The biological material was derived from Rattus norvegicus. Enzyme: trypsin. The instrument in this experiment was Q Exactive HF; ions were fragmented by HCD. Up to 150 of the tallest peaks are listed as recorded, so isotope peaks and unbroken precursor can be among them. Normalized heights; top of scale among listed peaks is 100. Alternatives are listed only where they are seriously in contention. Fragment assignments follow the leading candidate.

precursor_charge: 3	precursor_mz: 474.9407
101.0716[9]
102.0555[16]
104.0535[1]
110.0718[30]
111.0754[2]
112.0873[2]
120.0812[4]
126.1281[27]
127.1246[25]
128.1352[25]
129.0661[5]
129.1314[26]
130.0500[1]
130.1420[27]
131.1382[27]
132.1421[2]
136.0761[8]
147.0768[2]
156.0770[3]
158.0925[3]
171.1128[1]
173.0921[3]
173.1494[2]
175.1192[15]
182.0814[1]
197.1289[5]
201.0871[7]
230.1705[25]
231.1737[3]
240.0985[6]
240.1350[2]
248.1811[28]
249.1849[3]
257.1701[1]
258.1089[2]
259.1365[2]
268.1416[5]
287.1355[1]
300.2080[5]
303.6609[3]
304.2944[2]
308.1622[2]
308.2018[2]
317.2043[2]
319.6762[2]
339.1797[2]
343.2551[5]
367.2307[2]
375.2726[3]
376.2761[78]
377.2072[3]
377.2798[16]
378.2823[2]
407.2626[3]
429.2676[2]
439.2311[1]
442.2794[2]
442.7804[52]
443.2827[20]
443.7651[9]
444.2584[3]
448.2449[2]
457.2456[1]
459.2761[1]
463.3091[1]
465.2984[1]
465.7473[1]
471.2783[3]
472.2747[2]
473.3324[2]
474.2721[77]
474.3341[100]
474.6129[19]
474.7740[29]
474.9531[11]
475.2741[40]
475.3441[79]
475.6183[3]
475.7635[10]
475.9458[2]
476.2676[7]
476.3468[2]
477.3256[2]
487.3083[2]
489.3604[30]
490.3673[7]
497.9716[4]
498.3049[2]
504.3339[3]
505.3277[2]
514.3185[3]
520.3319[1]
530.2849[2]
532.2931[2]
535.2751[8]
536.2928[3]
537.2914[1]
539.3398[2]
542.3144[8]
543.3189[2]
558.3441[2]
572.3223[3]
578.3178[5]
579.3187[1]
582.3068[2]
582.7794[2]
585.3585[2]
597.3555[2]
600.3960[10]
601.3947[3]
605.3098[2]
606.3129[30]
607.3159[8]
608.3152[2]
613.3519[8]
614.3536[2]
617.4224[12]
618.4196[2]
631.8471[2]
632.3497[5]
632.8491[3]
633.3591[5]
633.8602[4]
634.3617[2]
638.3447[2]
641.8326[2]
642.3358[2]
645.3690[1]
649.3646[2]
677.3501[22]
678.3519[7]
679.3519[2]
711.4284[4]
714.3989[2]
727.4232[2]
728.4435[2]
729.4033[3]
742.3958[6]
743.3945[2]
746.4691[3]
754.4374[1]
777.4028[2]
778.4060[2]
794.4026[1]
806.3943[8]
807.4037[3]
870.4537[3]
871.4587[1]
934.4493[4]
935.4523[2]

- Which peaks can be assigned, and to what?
  376.2761 [y1], 489.3604 [y2], 617.4224 [y3], 746.4691 [y4], 377.2072 [b1], 535.2751 [b3], 606.3129 [b4], 677.3501 [b5], 806.3943 [b6], 934.4493 [b7], 600.3960 [y3-NH3], 471.2783 [b3-CH4SO], 542.3144 [b4-CH4SO], 613.3519 [b5-CH4SO], 742.3958 [b6-CH4SO], 870.4537 [b7-CH4SO], 578.3178 [a4], 101.0716 [imm Q], 102.0555 [imm E], 104.0535 [imm M], 230.1705 [intact tag], 126.1281 [reporter ion], 127.1246 [reporter ion], 128.1352 [reporter ion], 129.1314 [reporter ion], 130.1420 [reporter ion], 131.1382 [reporter ion], 132.1421 [reporter ion isotope], 231.1737 [intact tag isotope], 377.2798 [y1 isotope], 378.2823 [y1 2nd isotope], 490.3673 [y2 isotope], 543.3189 [b4-CH4SO isotope], 579.3187 [a4 isotope], 601.3947 [y3-NH3 isotope], 607.3159 [b4 isotope], 608.3152 [b4 2nd isotope], 614.3536 [b5-CH4SO isotope], 678.3519 [b5 isotope], 679.3519 [b5 2nd isotope], 743.3945 [b6-CH4SO isotope], 807.4037 [b6 isotope], 871.4587 [b7-CH4SO isotope], 935.4523 [b7 isotope]

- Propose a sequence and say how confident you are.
  [TMT6plex]-M[Oxidation]TGAAEQIK[TMT6plex]
ID confidence: very strong, 99%
Not ruled out: n/a